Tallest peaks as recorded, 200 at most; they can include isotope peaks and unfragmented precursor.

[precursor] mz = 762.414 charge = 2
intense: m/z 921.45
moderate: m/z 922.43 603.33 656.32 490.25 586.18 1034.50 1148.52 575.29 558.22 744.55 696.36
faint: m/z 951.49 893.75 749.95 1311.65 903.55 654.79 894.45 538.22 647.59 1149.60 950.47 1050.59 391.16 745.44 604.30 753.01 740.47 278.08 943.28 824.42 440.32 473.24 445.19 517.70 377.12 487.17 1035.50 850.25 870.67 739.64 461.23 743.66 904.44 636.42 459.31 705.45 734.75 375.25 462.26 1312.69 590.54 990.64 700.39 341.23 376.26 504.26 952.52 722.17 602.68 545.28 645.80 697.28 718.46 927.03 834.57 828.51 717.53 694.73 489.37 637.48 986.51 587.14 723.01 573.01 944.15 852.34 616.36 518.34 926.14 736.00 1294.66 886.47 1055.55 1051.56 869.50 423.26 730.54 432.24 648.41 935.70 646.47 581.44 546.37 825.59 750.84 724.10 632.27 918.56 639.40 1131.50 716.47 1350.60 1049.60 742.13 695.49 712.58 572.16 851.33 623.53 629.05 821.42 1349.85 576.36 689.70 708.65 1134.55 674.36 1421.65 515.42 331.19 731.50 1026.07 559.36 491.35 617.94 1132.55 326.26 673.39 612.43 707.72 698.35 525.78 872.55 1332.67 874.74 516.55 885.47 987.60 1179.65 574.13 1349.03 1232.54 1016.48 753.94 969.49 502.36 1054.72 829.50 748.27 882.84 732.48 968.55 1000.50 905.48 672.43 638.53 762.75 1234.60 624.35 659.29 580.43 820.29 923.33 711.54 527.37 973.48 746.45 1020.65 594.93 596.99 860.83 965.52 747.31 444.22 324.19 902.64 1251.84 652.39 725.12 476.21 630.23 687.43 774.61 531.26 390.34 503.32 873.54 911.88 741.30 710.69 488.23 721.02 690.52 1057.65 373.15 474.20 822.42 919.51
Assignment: IVYNLPQGTYTVR 99%
Chemical formula: C70H110N18O20 | Share of listed intensity explained: 54% | Bond coverage: 8 of 12 | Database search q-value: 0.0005 | Precursor neutral mass: 1522.813 Da
Matched peaks:
538.22: y4
696.36: y6
824.42: y7
921.45: y8
1034.50: y9
517.70: y9^2
1148.52: y10
1311.65: y11
656.32: y11^2
490.25: b4
603.33: b5
1149.60: b10
903.55: y8-H2O
473.24: b4-NH3
586.18: b5-NH3
575.29: a5
474.20: b4-NH3+i
491.35: b4+i
587.14: b5-NH3+i
604.30: b5+i
697.28: y6+i
825.59: y7+i
904.44: y8-H2O+i
922.43: y8+i
1035.50: y9+i
1312.69: y11+i

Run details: Cleaved with trypsin. Setup: LTQ Orbitrap Velos, CID. Low-resolution MS/MS; allow 0.5 m/z on fragment masses.